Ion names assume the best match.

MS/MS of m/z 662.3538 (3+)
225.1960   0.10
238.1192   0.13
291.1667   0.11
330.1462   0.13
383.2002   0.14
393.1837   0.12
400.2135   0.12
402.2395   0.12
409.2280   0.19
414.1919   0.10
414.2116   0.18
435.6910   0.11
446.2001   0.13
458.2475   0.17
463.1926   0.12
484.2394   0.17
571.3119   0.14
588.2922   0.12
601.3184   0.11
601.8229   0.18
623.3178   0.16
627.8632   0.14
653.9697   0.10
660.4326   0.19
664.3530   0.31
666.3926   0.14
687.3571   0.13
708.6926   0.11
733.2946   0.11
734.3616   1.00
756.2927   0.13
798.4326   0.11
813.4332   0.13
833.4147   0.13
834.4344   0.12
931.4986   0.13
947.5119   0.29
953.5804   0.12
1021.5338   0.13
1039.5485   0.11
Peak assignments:
458.2475 → y3+
734.3616 → y5+
833.4147 → y6+
601.3184 → y10++
571.3119 → b6+
1039.5485 → b11+
834.4344 → y15-H2O++
1021.5338 → b11-H2O+
Top candidate: GIESALVNPSALVFEPWR (prob. 0.90)
Modified residues: none | Molecular formula: C92H141N23O26 | Monoisotopic mass: 1984.0418 Da | Intensity explained: 30% | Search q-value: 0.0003 | Order not shown by the fragments: G1-L6, V7-N8, P9-A11, F14-E15, P16-R18

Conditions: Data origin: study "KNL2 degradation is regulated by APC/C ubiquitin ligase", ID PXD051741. The origin of the sample is Arabidopsis thaliana. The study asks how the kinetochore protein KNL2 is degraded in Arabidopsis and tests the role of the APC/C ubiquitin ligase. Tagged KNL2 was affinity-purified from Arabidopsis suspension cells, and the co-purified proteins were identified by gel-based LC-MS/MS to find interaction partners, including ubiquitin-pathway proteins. Experimental condition: extract: IgG bead affinity purification, in-gel tryptic digest. enzyme=trypsin. The mass spectrometer used for acquisition was maXis.